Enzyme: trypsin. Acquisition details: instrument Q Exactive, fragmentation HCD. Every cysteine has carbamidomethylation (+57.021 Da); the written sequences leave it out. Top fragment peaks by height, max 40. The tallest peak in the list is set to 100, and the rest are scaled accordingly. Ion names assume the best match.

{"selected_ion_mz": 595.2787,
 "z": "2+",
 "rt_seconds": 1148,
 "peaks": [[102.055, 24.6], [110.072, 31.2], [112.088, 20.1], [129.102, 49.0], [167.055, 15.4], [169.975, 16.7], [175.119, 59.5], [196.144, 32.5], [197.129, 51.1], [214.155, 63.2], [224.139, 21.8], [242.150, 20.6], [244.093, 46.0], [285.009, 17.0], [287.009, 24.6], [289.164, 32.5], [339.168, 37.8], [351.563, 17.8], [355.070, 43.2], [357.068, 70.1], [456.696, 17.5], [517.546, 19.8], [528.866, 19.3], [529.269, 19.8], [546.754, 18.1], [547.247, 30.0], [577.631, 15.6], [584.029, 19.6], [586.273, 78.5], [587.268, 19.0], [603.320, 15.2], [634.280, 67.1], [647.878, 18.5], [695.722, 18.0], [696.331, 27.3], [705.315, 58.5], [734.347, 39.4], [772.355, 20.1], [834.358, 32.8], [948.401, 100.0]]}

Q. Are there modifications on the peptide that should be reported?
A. No, none to report.

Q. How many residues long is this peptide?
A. A total of 10 residues.

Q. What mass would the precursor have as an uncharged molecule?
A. 1188.543 Da, which is the difference m/z − 1.00728 multiplied by 2.

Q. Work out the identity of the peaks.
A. 175.12 (y1+ +R) | 289.16 (y2+ +N) | 547.25 (y4+ +EE) | 634.28 (y5+ +S) | 705.32 (y6+ +A) | 834.36 (y7+ +E) | 948.40 (y8+ +N) | 242.15 (b2+ +QL) | 224.14 (b2-H2O+) | 339.17 (b3-NH3+) | 214.16 (a2+) | 586.27 (parent-H2O++) | 244.09 (int(NE)) | 102.06 (E immonium) | 112.09 (R-NH3 immonium)

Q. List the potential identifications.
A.
  QLNEASEENR - 0.99

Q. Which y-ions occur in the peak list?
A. y1, y2, y4, y5, y6, y7 and y8.

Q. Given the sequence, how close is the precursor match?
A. The theoretical value, m/z 595.2758, yields a relative error of +4.8 ppm.

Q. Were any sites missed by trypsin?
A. Zero missed sites.